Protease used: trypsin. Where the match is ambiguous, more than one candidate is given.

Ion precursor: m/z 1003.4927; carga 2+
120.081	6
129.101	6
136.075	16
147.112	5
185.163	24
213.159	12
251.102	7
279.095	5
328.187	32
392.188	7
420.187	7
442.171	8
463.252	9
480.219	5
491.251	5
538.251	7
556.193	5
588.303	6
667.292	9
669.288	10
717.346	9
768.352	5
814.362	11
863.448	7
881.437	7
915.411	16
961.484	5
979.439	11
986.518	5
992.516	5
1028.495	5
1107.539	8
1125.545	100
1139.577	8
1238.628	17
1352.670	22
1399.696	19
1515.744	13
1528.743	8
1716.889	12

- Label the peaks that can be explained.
  120.081 imm(F); 129.101 y1-H2O; 136.075 imm(Y); 147.112 y1; 185.163 a2; 213.159 b2; 251.102 int DY-CO; 279.095 int DY; 328.187 b3; 463.252 a4; 491.251 b4; 538.251 y4; 588.303 int PLTFE; 667.292 y5; 717.346 int PLTFEE; 768.352 b6; 814.362 y6; 881.437 b7; 915.411 y7; 1028.495 y8; 1107.539 y9-H2O; 1125.545 y9; 1238.628 y10; 1352.670 y11; 1515.744 y12

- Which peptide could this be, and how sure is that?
  1) VIDYYNLPLTFEEFDK | secure, 99%

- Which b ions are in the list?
  b2, b3, b4, b6 and b7.

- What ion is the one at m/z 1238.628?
  The annotation at m/z 1238.628 is y10, which stands for the last 10 residues (LPLTFEEFDK), charge 1+.

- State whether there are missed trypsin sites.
  It has none.